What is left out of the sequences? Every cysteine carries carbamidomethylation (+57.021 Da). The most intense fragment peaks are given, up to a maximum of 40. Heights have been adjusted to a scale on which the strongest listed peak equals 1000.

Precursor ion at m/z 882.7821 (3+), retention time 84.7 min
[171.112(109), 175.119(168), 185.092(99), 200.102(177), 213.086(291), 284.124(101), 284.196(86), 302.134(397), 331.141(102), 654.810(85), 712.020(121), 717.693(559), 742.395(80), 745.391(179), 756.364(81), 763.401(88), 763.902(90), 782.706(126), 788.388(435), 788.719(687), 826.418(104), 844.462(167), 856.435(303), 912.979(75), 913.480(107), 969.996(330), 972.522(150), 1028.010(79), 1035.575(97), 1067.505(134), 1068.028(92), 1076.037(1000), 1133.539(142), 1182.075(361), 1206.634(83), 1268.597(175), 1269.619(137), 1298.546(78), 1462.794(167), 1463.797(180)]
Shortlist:
* LGLPDPDNIGERYPHQVSGGQLQR [99%]
Modified residues: none; Theoretical neutral mass: 2645.3310 Da; Explained intensity: 62%; Backbone bonds with an ion: 13 of 23; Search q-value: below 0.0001; Organism: Ruegeria pomeroyi; Measured neutral mass: 2645.324 Da
Annotated peaks: 1076.037 y19²⁺, 788.719 y21³⁺ M+1, 788.388 y21³⁺, 1182.075 y21²⁺, 969.996 y17²⁺, 856.435 y15²⁺, 213.086 int PD, 745.391 y7, 175.119 y1, 844.462 y8, 972.522 y9, 1133.539 y20²⁺, 171.112 b2, 913.480 y16²⁺ M+1, 185.092 int PD-CO, 763.902 y13²⁺ M+1, 763.401 y13²⁺, 284.196 b3, 1206.634 y11, 912.979 y16²⁺

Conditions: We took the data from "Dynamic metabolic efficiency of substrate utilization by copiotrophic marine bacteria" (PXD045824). Species listed for the study: Alteromonas macleodii and Ruegeria pomeroyi DSS-3. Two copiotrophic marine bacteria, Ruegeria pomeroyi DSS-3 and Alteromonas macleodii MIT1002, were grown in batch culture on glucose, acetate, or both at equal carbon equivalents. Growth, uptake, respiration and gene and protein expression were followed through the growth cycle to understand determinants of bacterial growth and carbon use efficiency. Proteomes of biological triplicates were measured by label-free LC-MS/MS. Experimental condition: strain: DSS-3; material: cells; medium: acetate. Digestion enzyme: trypsin. What were the spectra measured on? Orbitrap Fusion.